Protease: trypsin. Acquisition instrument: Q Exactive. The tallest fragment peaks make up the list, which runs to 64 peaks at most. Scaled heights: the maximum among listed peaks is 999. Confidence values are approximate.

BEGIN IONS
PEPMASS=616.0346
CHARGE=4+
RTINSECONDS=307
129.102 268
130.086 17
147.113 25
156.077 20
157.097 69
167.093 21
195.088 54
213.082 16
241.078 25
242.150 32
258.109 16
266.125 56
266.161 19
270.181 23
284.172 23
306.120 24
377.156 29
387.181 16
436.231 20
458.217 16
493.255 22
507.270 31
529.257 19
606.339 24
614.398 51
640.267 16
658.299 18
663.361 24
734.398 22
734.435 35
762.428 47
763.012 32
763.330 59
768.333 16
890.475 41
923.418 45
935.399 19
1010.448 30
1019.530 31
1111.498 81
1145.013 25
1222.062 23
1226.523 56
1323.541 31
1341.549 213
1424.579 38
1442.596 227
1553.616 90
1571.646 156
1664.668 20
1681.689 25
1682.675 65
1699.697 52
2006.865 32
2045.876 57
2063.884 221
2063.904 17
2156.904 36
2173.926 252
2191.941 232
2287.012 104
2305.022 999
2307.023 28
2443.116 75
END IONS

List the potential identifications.
- GVLQGHAVQETDDTSHQEAACHK (0.99)

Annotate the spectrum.
2305.02  y21
129.10  a2
2173.93  y20-H2O
2191.94  y20
1442.60  y13
2063.88  y19
1341.55  y12
1571.65  y14
2287.01  y21-H2O
1553.62  y14-H2O
1111.50  y10
157.10  b2
1682.68  y15-NH3
2045.88  y19-H2O
1226.52  y11
266.13  int HQ
195.09  int GH
1699.70  y15
762.43  b8
923.42  y8
890.48  b9
1424.58  y13-H2O
734.44  a8
2006.87  y18
242.15  int LQ
1019.53  b10
1323.54  y12-H2O
1010.45  y9
1681.69  y15-H2O
241.08  int CH
147.11  y1
663.36  b7
270.18  b3
284.17  y2
167.09  int GH-CO
436.23  int LQGH
529.26  y5
935.40  y17++
266.16  y2-H2O
658.30  y6
130.09  y1-NH3
258.11  int QE
387.18  y3
213.08  int CH-CO
458.22  y4

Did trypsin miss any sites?
Missed sites: 0.

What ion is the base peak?
m/z 2305.022 is y21: the last 21 residues (LQGHAVQETDDTSHQEAACHK), charge 1+.